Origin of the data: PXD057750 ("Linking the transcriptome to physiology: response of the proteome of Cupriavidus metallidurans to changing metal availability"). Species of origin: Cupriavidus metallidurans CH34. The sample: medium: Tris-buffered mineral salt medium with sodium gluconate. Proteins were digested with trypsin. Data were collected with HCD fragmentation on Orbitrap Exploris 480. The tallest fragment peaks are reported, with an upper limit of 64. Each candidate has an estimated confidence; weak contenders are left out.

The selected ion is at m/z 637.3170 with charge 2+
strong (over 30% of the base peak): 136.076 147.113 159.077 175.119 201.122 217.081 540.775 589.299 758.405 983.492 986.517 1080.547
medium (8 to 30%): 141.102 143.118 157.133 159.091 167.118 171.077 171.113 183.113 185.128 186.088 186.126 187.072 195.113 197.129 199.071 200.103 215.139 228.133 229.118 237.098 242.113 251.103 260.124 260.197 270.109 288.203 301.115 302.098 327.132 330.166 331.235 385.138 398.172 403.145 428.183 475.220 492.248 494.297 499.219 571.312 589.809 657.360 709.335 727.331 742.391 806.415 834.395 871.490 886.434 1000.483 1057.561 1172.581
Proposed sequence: TN(+0.98)ADLTYYAIK (very high)
Modifications: deamidation on N2
Mass error: -3.4 ppm
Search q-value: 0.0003
From protein: Response regulator, NarL-family (Rmet_0090, Q1LSA0)
Protein positions: 195-205
Organism: Cupriavidus metallidurans
Observed mass: 1272.619 Da
Stretches of unproven order: none
Fragment annotation:
| m/z | ion |
|---|---|
| 147.11 | y1 |
| 260.20 | y2 |
| 331.24 | y3 |
| 494.30 | y4 |
| 657.36 | y5 |
| 758.41 | y6 |
| 871.49 | y7 |
| 986.52 | y8 |
| 1057.56 | y9 |
| 1172.58 | y10 |
| 217.08 | b2 |
| 403.15 | b4 |
| 199.07 | b2-H2O |
| 270.11 | b3-H2O |
| 385.14 | b4-H2O |
| 260.12 | a3 |
| 302.10 | int(N(+0.98)AD) |
| 330.17 | int(DLT) |
| 398.17 | int(YYA) |
| 428.18 | int(TYY) |
| 499.22 | int(TYYA) |
| 136.08 | immonium Y |